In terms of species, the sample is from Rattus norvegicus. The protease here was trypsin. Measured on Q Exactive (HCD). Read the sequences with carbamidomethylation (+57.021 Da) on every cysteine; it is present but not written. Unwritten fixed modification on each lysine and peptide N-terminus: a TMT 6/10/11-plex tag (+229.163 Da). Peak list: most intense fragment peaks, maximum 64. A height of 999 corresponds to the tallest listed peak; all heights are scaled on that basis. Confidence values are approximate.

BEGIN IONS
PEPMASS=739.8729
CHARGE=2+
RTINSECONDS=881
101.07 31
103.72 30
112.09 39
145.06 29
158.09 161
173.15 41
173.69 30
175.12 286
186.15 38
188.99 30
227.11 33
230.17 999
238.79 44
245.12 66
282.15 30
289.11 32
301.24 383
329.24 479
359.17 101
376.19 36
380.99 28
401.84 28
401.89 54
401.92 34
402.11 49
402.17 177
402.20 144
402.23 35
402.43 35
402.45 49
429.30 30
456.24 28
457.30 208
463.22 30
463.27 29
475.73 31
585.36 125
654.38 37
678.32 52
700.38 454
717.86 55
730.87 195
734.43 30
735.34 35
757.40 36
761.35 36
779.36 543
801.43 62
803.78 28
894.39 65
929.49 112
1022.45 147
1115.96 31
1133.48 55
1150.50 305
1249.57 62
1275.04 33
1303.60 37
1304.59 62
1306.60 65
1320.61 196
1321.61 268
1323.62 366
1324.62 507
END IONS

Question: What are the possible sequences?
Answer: VQQDTQSSGGSR (99%)

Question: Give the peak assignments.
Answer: immonium Q = 101.07 | immonium R-NH3 = 112.09 | SG internal = 145.06 | y1-NH3 = 158.09 | y1 = 175.12 | tag ion = 230.17 | y2-NH3 = 245.12 | SSGG internal = 289.11 | a1 = 301.24 | b1 = 329.24 | y4-NH3 = 359.17 | y4 = 376.19 | a2 = 429.30 | b2 = 457.30 | y5 = 463.22 | b3 = 585.36 | y7 = 678.32 | b4 = 700.38 | p-H2O++ = 730.87 | y8-H2O = 761.35 | y8 = 779.36 | b5 = 801.43 | y9 = 894.39 | b6 = 929.49 | y10 = 1022.45 | y11-NH3 = 1133.48 | y11 = 1150.50

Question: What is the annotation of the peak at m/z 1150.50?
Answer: m/z 1150.50 = y11; the last 11 residues (QQDTQSSGGSR), charge 1+.

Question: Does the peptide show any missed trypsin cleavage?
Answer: Count: 0.